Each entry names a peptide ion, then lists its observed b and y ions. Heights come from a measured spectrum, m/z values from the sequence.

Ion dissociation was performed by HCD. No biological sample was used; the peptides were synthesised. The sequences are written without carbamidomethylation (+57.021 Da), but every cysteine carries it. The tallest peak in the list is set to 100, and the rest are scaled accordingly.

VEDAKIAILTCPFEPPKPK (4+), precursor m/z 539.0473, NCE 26
1. 147.113 17 <y1+>
2. 229.118 18 <b2+>
3. 244.166 15 <y2+>
4. 283.687 29 <y5++>
5. 344.145 4 <b3+>
6. 400.874 3 <y10+++>
7. 415.182 3 <b4+>
8. 420.745 4 <b8++>
9. 469.313 8 <y4+>
10. 470.269 48 <y8++>
11. 477.287 4 <b9++>
12. 527.811 8 <b10++>
13. 550.284 25 <y9++>
14. 566.366 100 <y5+>
15. 600.808 15 <y10++>
16. 604.015 7 <y16+++>
17. 607.826 15 <b11++>
18. 642.357 20 <y17+++>
19. 656.361 11 <b6+>
20. 657.350 15 <y11++>
21. 685.371 16 <y18+++>
22. 695.409 21 <y6+>
23. 713.892 8 <y12++>
24. 727.398 21 <b7+>
25. 749.410 8 <y13++>
26. 840.483 21 <b8+>
27. 842.477 9 <y7+>
28. 939.530 42 <y8+>
29. 953.567 8 <b9+>
30. 1099.560 2 <y9+>

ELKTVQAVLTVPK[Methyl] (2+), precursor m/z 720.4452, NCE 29
1. 243.134 5 <b2+>
2. 258.181 89 <y2+>
3. 357.250 10 <y3+>
4. 371.229 20 <b3+>
5. 458.297 6 <y4+>
6. 472.277 25 <b4+>
7. 571.381 25 <y5+>
8. 599.382 100 <y11++>
9. 655.924 27 <y12++>
10. 670.450 25 <y6+>
11. 741.487 58 <y7+>
12. 869.545 94 <y8+>
13. 968.614 74 <y9+>
14. 1069.662 99 <y10+>
15. 1083.641 6 <b10+>
16. 1182.709 6 <b11+>

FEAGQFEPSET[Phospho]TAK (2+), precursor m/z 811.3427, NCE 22
1. 147.113 2 <y1+>
2. 277.118 23 <b2+>
3. 319.198 4 <y3+>
4. 348.155 21 <b3+>
5. 405.177 5 <b4+>
6. 500.212 3 <y4+>
7. 533.235 31 <b5+>
8. 609.258 3 <y10++>
9. 673.287 32 <y12++>
10. 680.304 18 <b6+>
11. 809.346 44 <b7+>
12. 813.339 100 <y7+>
13. 942.382 23 <y8+>
14. 1089.450 47 <y9+>
15. 1122.474 5 <b10+>
16. 1274.530 20 <y11+>
17. 1345.567 14 <y12+>